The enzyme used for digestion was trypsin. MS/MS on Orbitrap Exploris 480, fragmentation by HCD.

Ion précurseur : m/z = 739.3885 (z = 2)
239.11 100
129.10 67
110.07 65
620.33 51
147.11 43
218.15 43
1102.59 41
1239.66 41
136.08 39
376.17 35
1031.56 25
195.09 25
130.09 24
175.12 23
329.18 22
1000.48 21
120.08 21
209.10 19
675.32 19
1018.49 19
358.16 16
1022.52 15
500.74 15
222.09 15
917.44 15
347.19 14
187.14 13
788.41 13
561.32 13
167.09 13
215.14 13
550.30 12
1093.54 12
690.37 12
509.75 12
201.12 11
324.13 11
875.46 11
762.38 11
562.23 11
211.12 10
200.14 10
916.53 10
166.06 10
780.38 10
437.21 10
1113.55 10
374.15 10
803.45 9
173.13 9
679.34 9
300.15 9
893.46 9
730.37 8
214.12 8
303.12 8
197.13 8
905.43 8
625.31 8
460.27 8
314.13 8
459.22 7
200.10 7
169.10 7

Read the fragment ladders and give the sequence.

The precursor ion (m/z 739.3885, charge 2+) has a neutral mass of 1476.762 Da.

Here is the y series, read from the C-terminus and starting from water plus a proton (19.018):
y1 147.11: +128.09 = K
y2 218.15: +71.04 = A
y3 347.19: +129.04 = E
y4 460.27: +113.08 = L/I
y5 561.32: +101.05 = T
y6 690.37: +129.05 = E
y7 803.45: +113.08 = L/I
y8 916.53: +113.08 = L/I
y9 1031.56: +115.03 = D
y10 1102.59: +71.03 = A
y11 1239.66: +137.07 = H
From the last y ion to the whole peptide (MH+): 238.11 = a gap (could be H + T, in either order)

b-ion ladder, read starting at the N-terminus, from a single proton (1.007):
b2 239.11: +238.10 = a gap (could be H + T, in either order)
b3 376.17: +137.06 = H
b 562.23: +186.06 = a gap (could be W, or A + D, or E + G, in either order)
b 675.32: +113.09 = L/I
b 788.41: +113.09 = L/I
b 917.44: +129.03 = E
b 1018.49: +101.05 = T

Sequence with mass gaps: {238.10}HADLLETLEAK. I and L are not distinguished.

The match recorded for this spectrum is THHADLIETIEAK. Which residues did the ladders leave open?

Gap 238.10 -> TH (238.107)
Peptide mass: 1476.757 Da (calculated).

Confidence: near certain, 99%
Ion assignments: [(110.07, "immonium H"), (129.10, "y1-H2O"), (130.09, "y1-NH3"), (147.11, "y1"), (187.14, "internal-TI-CO"), (197.13, "internal-TI-H2O"), (200.14, "y2-H2O"), (201.12, "y2-NH3"), (209.10, "internal-HA"), (211.12, "a2"), (215.14, "internal-TI"), (218.15, "y2"), (239.11, "b2"), (300.15, "internal-ADL"), (324.13, "internal-HAD"), (329.18, "y3-H2O"), (347.19, "y3"), (358.16, "b3-H2O"), (376.17, "b3"), (437.21, "internal-HADL"), (459.22, "b8++"), (460.27, "y4"), (500.74, "b9-H2O++"), (509.75, "b9++"), (561.32, "y5"), (562.23, "b5"), (620.33, "y11++"), (675.32, "b6"), (690.37, "y6"), (788.41, "b7"), (803.45, "y7"), (916.53, "y8"), (917.44, "b8"), (1000.48, "b9-H2O"), (1018.49, "b9"), (1031.56, "y9"), (1102.59, "y10"), (1239.66, "y11")]